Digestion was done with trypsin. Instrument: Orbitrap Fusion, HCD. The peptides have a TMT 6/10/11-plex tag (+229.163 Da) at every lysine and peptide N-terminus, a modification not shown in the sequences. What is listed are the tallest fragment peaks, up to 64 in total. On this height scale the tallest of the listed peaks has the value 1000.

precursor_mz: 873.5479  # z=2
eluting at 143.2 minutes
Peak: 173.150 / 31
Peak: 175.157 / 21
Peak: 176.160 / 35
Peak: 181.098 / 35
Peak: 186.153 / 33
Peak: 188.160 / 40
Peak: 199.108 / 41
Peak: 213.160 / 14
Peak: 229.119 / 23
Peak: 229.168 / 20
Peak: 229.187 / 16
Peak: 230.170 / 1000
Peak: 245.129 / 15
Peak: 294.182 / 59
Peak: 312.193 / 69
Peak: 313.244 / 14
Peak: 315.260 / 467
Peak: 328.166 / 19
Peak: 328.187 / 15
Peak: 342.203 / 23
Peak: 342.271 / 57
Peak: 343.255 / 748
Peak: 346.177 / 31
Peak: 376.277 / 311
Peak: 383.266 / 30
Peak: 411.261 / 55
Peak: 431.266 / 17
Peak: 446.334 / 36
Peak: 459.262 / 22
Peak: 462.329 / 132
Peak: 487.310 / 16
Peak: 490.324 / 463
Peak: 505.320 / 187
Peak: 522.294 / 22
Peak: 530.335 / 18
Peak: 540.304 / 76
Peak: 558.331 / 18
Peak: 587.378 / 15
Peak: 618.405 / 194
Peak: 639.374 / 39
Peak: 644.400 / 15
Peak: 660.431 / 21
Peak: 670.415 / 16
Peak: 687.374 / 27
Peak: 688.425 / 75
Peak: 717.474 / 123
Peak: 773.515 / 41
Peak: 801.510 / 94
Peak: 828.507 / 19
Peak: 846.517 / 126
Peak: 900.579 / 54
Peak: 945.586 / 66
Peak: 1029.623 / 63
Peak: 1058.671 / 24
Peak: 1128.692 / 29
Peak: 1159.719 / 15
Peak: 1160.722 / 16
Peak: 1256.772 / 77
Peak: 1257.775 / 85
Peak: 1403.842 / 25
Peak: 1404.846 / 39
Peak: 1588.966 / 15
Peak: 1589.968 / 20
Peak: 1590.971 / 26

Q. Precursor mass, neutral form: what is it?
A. From (m/z − 1.00728) × 2 we get 1745.081 Da.

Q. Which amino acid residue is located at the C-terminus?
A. Lysine [K].

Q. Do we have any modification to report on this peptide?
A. The answer is no.

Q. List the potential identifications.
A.
1. IFPTLVEVLEK: very high

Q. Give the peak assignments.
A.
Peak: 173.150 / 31 [?]
Peak: 175.157 / 21 [?]
Peak: 176.160 / 35 [?]
Peak: 181.098 / 35 [internal PT-H2O]
Peak: 186.153 / 33 [?]
Peak: 188.160 / 40 [?]
Peak: 199.108 / 41 [internal PT]
Peak: 213.160 / 14 [internal LV]
Peak: 229.119 / 23 [internal VE]
Peak: 229.168 / 20 [?]
Peak: 229.187 / 16 [?]
Peak: 230.170 / 1000 [intact tag]
Peak: 245.129 / 15 [internal FP]
Peak: 294.182 / 59 [internal PTL-H2O]
Peak: 312.193 / 69 [internal PTL]
Peak: 313.244 / 14 [?]
Peak: 315.260 / 467 [a1]
Peak: 328.166 / 19 [internal FPT-H2O]
Peak: 328.187 / 15 [internal VEV]
Peak: 342.203 / 23 [internal LVE]
Peak: 342.271 / 57 [?]
Peak: 343.255 / 748 [b1]
Peak: 346.177 / 31 [internal FPT]
Peak: 376.277 / 311 [y1]
Peak: 383.266 / 30 [?]
Peak: 411.261 / 55 [internal PTLV]
Peak: 431.266 / 17 [?]
Peak: 446.334 / 36 [?]
Peak: 459.262 / 22 [internal FPTL]
Peak: 462.329 / 132 [a2]
Peak: 487.310 / 16 [y2-H2O]
Peak: 490.324 / 463 [b2]
Peak: 505.320 / 187 [y2]
Peak: 522.294 / 22 [?]
Peak: 530.335 / 18 [?]
Peak: 540.304 / 76 [internal PTLVE]
Peak: 558.331 / 18 [?]
Peak: 587.378 / 15 [b3]
Peak: 618.405 / 194 [y3]
Peak: 639.374 / 39 [internal PTLVEV]
Peak: 644.400 / 15 [?]
Peak: 660.431 / 21 [a4]
Peak: 670.415 / 16 [b4-H2O]
Peak: 687.374 / 27 [?]
Peak: 688.425 / 75 [b4]
Peak: 717.474 / 123 [y4]
Peak: 773.515 / 41 [a5]
Peak: 801.510 / 94 [b5]
Peak: 828.507 / 19 [y5-H2O]
Peak: 846.517 / 126 [y5]
Peak: 900.579 / 54 [b6]
Peak: 945.586 / 66 [y6]
Peak: 1029.623 / 63 [b7]
Peak: 1058.671 / 24 [y7]
Peak: 1128.692 / 29 [b8]
Peak: 1159.719 / 15 [y8]
Peak: 1160.722 / 16 [y8 isotope]
Peak: 1256.772 / 77 [y9]
Peak: 1257.775 / 85 [y9 isotope]
Peak: 1403.842 / 25 [y10]
Peak: 1404.846 / 39 [y10 isotope]
Peak: 1588.966 / 15 [?]
Peak: 1589.968 / 20 [?]
Peak: 1590.971 / 26 [?]

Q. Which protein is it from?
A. Uncharacterized protein, isoform D (Dmel\CG18135, Q86BI9), residues 568 to 578; it is shared, with other genes numbering 3.

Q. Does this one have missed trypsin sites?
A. None were missed.

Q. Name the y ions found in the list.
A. y1, y2, y3, y4, y5, y6, y7, y8, y9 and y10.

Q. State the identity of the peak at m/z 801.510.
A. What appears at m/z 801.510 is b5, namely the first 5 residues (IFPTL), charge 1+.